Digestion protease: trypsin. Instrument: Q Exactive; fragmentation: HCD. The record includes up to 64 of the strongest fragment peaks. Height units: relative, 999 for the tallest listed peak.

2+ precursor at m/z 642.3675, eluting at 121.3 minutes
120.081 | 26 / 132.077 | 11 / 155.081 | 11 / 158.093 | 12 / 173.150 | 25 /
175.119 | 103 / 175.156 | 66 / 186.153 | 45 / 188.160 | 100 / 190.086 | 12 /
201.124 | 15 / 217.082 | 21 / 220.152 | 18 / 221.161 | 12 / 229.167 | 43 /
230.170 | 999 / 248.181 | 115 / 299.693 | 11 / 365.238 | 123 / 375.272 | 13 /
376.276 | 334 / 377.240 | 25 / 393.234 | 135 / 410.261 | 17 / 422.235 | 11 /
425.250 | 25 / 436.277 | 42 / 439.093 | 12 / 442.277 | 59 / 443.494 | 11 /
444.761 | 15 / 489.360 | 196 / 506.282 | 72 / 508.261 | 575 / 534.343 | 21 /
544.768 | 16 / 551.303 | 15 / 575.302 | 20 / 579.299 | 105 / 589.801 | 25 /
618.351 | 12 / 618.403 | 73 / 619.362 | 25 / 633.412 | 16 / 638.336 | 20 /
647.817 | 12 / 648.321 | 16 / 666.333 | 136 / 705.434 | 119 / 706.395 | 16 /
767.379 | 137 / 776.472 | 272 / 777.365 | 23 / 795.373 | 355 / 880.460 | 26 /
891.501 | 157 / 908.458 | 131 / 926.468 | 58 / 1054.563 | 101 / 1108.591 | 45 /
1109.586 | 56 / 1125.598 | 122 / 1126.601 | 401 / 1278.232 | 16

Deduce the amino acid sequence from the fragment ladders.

A neutral mass of 1282.720 Da follows from the precursor at m/z 642.3675 with charge 2+.

With water plus a proton (19.018) as the starting point, the y ladder from the C-terminus reads:
y1 376.276: +357.258 = K(+229.16)
y2 489.360: +113.084 = L/I
y3 618.403: +129.043 = E
y4 705.434: +87.031 = S
y5 776.472: +71.038 = A
y6 891.501: +115.029 = D
Difference between MH+ and the last y ion: 392.23 = Y with the terminal +229.16

The b series is read from the N-terminus and starts from a proton (1.007):
b1 393.234: +392.227 = Y with the terminal +229.16
b2 508.261: +115.027 = D
b3 579.299: +71.038 = A
b4 666.333: +87.034 = S
b5 795.373: +129.040 = E
b6 908.458: +113.085 = L/I
What is left from the last b ion to MH+ less water: 357.26 = K(+229.16)

(+229.16)-YDASELK(+229.16) is the matched peptide, and its calculated mass is 1282.717 Da. Note that the steps do not separate L from I.

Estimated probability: 0.99
Explained peaks: 376.276 -> y1 | 489.360 -> y2 | 618.403 -> y3 | 705.434 -> y4 | 776.472 -> y5 | 891.501 -> y6 | 393.234 -> b1 | 508.261 -> b2 | 579.299 -> b3 | 666.333 -> b4 | 795.373 -> b5 | 908.458 -> b6 | 648.321 -> b4-H2O | 777.365 -> b5-H2O | 365.238 -> a1 | 551.303 -> a3 | 638.336 -> a4 | 767.379 -> a5 | 880.460 -> a6 | 217.082 -> internal-SE | 230.170 -> cleaved tag